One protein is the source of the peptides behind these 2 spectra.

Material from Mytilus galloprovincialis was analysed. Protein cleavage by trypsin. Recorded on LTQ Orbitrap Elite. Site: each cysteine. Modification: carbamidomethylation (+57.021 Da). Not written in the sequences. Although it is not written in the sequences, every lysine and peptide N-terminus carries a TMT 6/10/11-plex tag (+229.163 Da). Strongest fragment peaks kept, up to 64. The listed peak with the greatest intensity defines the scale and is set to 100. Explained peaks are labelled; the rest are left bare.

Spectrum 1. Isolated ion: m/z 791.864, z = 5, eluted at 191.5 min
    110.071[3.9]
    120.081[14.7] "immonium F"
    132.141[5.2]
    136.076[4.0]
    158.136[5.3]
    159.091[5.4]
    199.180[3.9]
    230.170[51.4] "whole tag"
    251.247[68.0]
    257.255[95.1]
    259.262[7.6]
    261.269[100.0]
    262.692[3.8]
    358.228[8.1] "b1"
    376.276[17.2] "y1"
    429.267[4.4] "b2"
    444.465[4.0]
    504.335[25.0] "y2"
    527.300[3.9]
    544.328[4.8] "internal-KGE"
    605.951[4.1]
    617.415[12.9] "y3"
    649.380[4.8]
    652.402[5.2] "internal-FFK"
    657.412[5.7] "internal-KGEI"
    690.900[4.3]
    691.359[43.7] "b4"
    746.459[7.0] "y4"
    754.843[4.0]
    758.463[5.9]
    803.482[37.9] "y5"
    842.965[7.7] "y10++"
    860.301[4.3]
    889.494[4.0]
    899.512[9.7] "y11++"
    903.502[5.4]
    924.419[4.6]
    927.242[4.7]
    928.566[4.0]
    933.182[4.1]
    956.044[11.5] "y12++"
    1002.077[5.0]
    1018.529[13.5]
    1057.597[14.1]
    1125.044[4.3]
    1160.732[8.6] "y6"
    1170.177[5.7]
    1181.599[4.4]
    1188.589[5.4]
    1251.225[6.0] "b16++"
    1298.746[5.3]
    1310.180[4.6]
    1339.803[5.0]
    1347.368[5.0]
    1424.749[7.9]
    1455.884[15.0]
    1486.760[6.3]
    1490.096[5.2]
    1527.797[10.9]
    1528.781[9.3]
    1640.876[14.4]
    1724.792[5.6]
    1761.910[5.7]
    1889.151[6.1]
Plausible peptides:
#1 QAFDKKPDLSNLLLDDFFKGEIQK [very strong, 99%]

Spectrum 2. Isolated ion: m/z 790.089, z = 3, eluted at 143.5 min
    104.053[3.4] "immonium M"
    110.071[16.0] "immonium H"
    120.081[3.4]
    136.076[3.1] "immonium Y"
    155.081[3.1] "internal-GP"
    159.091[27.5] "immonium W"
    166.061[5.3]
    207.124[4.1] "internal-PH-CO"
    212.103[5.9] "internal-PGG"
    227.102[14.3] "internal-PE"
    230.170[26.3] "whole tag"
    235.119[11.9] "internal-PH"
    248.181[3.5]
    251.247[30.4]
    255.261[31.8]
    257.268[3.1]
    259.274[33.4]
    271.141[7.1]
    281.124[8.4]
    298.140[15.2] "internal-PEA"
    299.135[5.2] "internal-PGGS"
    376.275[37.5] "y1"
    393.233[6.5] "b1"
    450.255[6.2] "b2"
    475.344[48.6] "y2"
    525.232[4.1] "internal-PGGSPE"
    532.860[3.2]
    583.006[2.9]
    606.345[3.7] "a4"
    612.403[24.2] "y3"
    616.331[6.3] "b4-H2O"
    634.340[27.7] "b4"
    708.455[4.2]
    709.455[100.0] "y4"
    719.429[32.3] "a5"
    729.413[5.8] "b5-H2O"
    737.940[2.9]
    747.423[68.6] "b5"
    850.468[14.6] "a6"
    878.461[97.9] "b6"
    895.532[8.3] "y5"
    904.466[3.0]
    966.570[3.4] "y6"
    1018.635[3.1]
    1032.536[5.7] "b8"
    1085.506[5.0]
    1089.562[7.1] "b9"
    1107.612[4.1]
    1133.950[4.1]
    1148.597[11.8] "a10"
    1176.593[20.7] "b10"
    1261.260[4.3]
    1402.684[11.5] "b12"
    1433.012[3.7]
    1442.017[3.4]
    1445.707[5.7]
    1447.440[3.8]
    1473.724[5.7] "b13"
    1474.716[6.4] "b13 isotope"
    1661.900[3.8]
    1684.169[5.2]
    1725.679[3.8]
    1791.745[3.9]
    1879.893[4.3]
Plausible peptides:
#1 YGPSLMPGGSPEAWPHVK [very strong, 99%]

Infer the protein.
6-phosphogluconate dehydrogenase, decarboxylating (MGAL_10B021916, A0A8B6H4C2).

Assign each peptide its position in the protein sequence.
YGPSLMPGGSPEAWPHVK (184-201), QAFDKKPDLSNLLLDDFFKGEIQK (424-447).

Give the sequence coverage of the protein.
In residues: 42 of 529, or 8%.